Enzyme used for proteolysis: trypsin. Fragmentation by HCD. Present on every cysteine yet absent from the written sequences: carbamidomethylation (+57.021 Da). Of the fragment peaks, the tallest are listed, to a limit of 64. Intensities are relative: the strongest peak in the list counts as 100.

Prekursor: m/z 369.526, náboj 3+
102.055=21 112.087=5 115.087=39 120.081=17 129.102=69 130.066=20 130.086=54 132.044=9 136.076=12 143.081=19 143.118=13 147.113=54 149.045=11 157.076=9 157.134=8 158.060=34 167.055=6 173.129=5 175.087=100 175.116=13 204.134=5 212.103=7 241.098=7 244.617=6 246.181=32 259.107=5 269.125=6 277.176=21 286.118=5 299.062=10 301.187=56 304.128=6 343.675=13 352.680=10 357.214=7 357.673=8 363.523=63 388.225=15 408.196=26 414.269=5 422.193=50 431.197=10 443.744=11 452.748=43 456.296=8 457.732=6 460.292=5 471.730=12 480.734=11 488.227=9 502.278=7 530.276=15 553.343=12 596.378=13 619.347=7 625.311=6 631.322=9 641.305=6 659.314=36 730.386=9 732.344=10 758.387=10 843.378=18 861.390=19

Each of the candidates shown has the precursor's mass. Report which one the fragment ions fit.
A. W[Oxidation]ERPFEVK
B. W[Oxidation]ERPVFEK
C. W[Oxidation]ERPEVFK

W[Oxidation]ERPFEVK (A). Matched b and y ion counts: 11 for A, 7 for B and 7 for C.

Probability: 0.90
Assigned peaks: Imm-E 102.055, Imm-R-17 112.087, Imm-F 120.081, y(1)-18 129.102, y(1)-17 130.086, y(1) 147.113, a(1) 175.087, b(3)(2+) 244.617, y(2) 246.181, a(2) 304.128, y(3)-18 357.214, b(5)-18(2+) 357.673, precursor-18(3+) 363.523, y(6)(2+) 388.225, b(6)-18(2+) 422.193, b(6)(2+) 431.197, y(7)-18(2+) 443.744, y(7)(2+) 452.748, b(7)-18(2+) 471.730, b(7)(2+) 480.734, b(3) 488.227, internal ERPF 530.276, y(5) 619.347, b(5) 732.344, b(6)-18 843.378, b(6) 861.390